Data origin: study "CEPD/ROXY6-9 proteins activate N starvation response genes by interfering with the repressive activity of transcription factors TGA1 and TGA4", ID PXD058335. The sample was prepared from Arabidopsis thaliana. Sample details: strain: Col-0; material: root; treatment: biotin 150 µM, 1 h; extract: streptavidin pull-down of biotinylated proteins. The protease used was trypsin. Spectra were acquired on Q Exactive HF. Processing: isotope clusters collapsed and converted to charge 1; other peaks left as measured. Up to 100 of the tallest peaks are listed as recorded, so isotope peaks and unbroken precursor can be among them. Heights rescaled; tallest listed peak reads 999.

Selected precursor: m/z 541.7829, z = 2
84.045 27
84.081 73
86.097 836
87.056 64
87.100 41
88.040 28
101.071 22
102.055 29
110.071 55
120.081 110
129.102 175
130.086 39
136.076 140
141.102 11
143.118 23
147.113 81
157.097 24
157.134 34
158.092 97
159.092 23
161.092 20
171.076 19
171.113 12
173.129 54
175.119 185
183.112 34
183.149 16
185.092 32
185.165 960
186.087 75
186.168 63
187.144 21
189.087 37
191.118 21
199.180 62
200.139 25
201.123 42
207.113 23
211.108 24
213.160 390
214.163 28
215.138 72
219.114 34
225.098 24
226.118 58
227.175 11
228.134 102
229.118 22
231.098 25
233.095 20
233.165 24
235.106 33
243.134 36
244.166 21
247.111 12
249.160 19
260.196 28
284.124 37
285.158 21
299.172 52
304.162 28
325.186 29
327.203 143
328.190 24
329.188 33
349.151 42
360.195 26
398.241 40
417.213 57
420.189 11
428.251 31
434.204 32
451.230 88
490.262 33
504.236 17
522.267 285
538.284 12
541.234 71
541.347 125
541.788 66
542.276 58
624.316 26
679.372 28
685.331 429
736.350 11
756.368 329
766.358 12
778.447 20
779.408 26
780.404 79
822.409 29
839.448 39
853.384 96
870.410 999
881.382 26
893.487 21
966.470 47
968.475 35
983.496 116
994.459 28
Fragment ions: 84.045 = E-H2O immonium; 86.097 = L/I immonium; 87.056 = N immonium; 87.100 = L/I immonium iso1; 102.055 = E immonium; 120.081 = F immonium; 136.076 = Y immonium; 158.092 = y1-NH3; 175.119 = y1; 185.165 = a2; 186.087 = internal-NA; 186.168 = a2 iso1; 191.118 = internal-AF-CO; 200.139 = internal-LN-CO; 207.113 = internal-AY-CO; 213.160 = b2; 214.163 = b2 iso1; 219.114 = internal-AF; 228.134 = internal-LN; 235.106 = internal-AY; 299.172 = internal-LNA; 304.162 = y2; 327.203 = b3; 349.151 = internal-NAY; 398.241 = b4; 420.189 = internal-NAYA; 434.204 = y3-NH3; 451.230 = y3; 522.267 = y4; 541.788 = precursor^2; 685.331 = y5; 756.368 = y6; 779.408 = b7; 853.384 = y7-NH3; 870.410 = y7; 966.470 = y8-NH3; 983.496 = y8
Peptide candidates:
1) VLNAYAFER (0.99)
Modifications: none
Molecular formula: C50H75N13O14
Precursor mass error: -4.1 ppm
Intensity explained: 73%
Bond coverage: 8 of 8
Residues whose order the peaks leave open: none